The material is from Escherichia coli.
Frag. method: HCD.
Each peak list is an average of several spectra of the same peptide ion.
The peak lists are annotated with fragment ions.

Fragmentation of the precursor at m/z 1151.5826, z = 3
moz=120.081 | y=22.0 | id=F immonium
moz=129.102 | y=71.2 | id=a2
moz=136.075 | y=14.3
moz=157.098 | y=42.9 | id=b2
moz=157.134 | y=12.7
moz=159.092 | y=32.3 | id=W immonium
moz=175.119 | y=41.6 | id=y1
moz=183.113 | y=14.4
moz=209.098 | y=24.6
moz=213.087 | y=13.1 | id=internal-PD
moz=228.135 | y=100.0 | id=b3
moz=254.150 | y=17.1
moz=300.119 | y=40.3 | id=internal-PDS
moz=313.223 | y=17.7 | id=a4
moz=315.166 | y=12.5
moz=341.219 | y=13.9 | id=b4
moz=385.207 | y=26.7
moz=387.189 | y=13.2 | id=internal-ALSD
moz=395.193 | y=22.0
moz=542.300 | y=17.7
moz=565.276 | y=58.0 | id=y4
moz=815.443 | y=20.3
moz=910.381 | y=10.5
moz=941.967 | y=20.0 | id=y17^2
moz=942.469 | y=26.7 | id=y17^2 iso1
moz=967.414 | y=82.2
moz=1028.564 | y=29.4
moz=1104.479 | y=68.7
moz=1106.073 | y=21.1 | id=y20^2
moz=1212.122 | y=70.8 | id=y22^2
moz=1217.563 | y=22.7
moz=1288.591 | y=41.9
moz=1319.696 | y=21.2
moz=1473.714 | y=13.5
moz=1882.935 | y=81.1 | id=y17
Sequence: GVALSDWSTLPDSLKPALDAIALHGTEENFER [very likely, 90%]
Monoisotopic mass: 3451.7260 Da | Intensity explained: 59% | Backbone bonds with an ion: 8 of 31